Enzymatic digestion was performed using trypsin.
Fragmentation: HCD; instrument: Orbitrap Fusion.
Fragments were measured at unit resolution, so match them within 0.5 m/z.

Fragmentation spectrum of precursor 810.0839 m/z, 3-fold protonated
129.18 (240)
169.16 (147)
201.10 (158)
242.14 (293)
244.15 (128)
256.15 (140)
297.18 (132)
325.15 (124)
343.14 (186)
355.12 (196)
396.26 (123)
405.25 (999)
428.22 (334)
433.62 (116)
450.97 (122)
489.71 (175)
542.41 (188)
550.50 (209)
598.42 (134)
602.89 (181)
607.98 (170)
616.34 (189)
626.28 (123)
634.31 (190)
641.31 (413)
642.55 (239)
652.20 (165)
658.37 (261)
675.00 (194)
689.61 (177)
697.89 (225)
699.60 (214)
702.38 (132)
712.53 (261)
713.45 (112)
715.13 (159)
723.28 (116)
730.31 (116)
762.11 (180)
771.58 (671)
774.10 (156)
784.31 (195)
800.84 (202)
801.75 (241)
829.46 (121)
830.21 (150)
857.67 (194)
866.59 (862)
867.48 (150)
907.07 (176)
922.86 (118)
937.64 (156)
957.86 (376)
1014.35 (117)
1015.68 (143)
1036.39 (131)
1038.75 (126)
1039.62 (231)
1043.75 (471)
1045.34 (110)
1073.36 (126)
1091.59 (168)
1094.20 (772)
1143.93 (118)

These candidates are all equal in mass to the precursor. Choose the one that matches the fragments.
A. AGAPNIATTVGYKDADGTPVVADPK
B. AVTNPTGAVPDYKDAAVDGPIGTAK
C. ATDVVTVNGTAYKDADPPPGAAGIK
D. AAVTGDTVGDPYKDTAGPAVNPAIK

Answer D: AAVTGDTVGDPYKDTAGPAVNPAIK.

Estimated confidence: high, 99%
Peak labels:
* 129.18 = y1-H2O
* 242.14 = b3
* 325.15 = b4-H2O
* 343.14 = b4
* 405.25 = y8++
* 428.22 = y4
* 542.41 = y5
* 616.34 = b7
* 641.31 = y6 or y13++
* 712.53 = y7
* 713.45 = y7 isotope
* 723.28 = y14++
* 771.58 = y15++
* 857.67 = y17++
* 866.59 = y9
* 867.48 = y9 isotope
* 907.07 = y18++
* 937.64 = y10
* 957.86 = y19++
* 1038.75 = y11
* 1043.75 = y21++
* 1094.20 = y22++
* 1143.93 = y23++